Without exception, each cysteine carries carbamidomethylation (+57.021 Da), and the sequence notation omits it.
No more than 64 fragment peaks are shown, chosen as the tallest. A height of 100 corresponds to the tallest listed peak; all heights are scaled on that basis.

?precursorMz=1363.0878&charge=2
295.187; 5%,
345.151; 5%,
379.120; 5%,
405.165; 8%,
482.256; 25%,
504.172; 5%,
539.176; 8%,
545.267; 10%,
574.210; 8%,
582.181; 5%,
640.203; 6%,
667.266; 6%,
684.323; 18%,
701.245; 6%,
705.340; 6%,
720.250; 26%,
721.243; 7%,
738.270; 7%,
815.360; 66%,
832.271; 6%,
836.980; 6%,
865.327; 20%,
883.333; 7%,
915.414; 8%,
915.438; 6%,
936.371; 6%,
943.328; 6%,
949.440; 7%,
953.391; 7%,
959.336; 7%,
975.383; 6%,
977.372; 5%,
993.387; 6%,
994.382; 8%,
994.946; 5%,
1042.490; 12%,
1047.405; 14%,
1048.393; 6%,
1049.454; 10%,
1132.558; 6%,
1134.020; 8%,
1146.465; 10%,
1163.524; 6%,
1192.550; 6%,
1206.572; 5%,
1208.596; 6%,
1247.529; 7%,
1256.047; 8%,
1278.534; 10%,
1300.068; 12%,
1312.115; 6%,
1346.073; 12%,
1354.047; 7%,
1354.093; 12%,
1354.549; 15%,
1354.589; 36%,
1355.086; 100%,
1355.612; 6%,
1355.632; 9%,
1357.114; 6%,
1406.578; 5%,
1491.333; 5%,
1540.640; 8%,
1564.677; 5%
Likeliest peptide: QSEDNYQQAVNENYQVMSDSTFK
Certainty: 90%
Modified residues: none
Theoretical neutral mass: 2724.1610 Da
Precursor mass error: +0.0 ppm
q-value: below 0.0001
Protein match: F-actin-capping protein subunit alpha (EDS130_LOCUS2430, A0A813PEG7)
Neutral mass: 2724.161 Da
Order not fixed by the main ion series: Q1-N5, A9-E12, N13-Y14, Q15-V16, S18-D19, S20-K23
Fragment assignments: y4 = 482.256; b5 = 574.210; y6 = 684.323; b6-NH3 = 720.250; y7 = 815.360; b7 = 865.327; b8-H2O = 975.383; b8 = 993.387; y17 2+ = 994.946; y9 = 1042.490; b9-NH3 = 1047.405; b10-NH3 = 1146.465; precursor-H2O 2+ = 1354.093; precursor-NH3 2+ = 1354.589; precursor-NH3 2+ M+1 = 1355.086; b12 = 1406.578

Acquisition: The origin of the sample is Adineta vaga. Sample details: material: whole animal soluble protein extract. Peptides were produced with trypsin as the protease. The peptides were measured on timsTOF Pro.